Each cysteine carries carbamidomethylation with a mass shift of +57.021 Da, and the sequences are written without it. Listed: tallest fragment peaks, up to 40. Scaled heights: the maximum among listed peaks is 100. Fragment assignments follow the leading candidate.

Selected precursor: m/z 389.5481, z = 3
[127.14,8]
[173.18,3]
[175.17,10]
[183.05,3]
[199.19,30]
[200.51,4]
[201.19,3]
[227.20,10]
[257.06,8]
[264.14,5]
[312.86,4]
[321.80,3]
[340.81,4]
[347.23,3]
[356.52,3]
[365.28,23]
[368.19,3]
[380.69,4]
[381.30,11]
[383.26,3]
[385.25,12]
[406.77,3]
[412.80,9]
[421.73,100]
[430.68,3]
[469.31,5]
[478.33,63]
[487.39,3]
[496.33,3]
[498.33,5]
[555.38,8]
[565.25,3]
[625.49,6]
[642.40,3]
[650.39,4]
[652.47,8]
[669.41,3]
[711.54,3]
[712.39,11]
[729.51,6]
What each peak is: 175.17 (y1 +R); 227.20 (b2 +IL); 729.51 (y7-98); 365.28 (y7-98(2+)); 421.73 (y8-98(2+)); 478.33 (y9-98(2+)); 199.19 (a2)
Best match: ILLKAAS(ph)QSR
Reliability: 40%
Other contenders: ILLKAASQS(ph)R (prob. 30%)
Too few site-determining ions to place the modification firmly.
Precursor neutral mass: 1165.622 Da

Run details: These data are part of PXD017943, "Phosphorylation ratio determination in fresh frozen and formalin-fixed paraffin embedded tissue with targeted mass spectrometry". Sampled organism(s): Homo sapiens. Sample conditions: material: formalin-fixed paraffin-embedded brain tissue; clinical group: glioblastoma multiforme. The mass spectrometer was Orbitrap Fusion Lumos. Expect fragment mass errors of up to 0.5 m/z.